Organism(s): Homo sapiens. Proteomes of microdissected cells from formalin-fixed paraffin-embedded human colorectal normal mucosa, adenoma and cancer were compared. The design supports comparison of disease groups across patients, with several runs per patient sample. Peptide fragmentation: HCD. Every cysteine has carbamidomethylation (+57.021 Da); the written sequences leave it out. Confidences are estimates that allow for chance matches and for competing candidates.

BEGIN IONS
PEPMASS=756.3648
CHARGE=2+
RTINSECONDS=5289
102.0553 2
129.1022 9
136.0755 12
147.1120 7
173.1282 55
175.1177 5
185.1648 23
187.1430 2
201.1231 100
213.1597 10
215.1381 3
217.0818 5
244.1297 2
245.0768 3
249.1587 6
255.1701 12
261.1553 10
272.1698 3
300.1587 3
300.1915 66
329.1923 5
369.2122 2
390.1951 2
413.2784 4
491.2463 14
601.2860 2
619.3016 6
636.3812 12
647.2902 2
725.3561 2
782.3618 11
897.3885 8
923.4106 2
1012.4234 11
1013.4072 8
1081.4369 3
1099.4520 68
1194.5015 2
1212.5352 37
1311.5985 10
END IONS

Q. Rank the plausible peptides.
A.
1) SLVISDDYQTENK, probability 0.99

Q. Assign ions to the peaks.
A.
imm E 102.0553
y1-H2O 129.1022
imm Y 136.0755
y1 147.1120
a2 173.1282
internal LV-CO 185.1648
b2 201.1231
internal LV 213.1597
y2-NH3 244.1297
y2 261.1553
b3 300.1915
y3 390.1951
b4 413.2784
y4 491.2463
y5-H2O 601.2860
y5 619.3016
y11-H2O^2+ 647.2902
y6 782.3618
y7 897.3885
y8 1012.4234
y9-H2O 1081.4369
y9 1099.4520
y10 1212.5352
y11 1311.5985

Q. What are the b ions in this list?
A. b2, b3 and b4.

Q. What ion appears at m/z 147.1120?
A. It is y1 at m/z 147.1120: the last residue (K), charge 1+.